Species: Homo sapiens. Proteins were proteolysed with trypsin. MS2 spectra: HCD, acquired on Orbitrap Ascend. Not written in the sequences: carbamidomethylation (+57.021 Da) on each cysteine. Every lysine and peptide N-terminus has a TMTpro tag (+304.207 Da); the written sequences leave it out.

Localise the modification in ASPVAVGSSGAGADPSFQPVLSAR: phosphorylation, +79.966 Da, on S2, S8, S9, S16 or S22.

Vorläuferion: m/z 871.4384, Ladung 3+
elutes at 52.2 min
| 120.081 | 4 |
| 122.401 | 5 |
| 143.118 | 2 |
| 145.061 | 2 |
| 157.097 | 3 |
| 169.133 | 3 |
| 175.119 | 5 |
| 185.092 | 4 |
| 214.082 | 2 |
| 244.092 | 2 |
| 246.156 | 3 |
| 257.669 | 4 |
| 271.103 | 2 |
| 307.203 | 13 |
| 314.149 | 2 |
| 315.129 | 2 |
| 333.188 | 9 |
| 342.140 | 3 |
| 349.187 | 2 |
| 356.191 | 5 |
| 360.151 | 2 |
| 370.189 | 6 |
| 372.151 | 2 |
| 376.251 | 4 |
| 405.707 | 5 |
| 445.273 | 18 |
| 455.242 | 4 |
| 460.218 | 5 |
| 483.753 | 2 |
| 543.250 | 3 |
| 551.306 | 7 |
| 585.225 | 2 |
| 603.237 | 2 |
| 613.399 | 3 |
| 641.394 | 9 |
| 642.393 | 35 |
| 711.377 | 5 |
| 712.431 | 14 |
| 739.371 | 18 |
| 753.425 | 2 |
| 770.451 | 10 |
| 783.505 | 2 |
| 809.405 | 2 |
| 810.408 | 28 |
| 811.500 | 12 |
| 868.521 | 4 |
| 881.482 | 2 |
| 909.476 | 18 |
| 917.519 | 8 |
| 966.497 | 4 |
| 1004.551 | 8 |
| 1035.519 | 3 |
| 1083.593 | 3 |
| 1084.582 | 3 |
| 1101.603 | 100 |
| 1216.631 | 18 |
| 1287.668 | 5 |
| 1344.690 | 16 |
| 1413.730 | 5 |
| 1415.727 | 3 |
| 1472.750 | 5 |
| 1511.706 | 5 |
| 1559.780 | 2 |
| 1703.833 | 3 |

Take b4 at 739.371, b5 at 810.408 and b6 at 909.476: this evidence fits S2 and not S8. Agreement with b4 at 739.371, b5 at 810.408 and b6 at 909.476 is found for S2 but not for S9. Modification at S2 explains b4 at 739.371, b5 at 810.408 and y10 at 1101.603; modification at S16 does not. The position is S2, as in AS[+79.9663]PVAVGSSGAGADPSFQPVLSAR.

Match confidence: almost certain
Ion assignments: y1 175.119; y2 246.156; y3 333.188; y6 642.393; y7 770.451; y8 917.519; y9 1004.551; y10 1101.603; y10++ 551.306; y11 1216.631; y12 1287.668; y13 1344.690; y14 1415.727; y15 1472.750; y16 1559.780; y18 1703.833; b1 376.251; b2 543.250; b4 739.371; b5 810.408; b6 909.476; b7 966.497; b14 1511.706; y7-NH3 753.425; y10-H2O 1083.593; y10-NH3 1084.582; b2-H3PO4 445.273; b4-H3PO4 641.394; b5-H3PO4 712.431; b6-H3PO4 811.500; b7-H3PO4 868.521; b14-H3PO4 1413.730; a4 711.377; a6 881.482; int(GS) 145.061; int(VG) 157.097; int(PS) 185.092; int(GAD) 244.092; int(AGAD) 315.129; int(PSFQ) 460.218; F immonium 120.081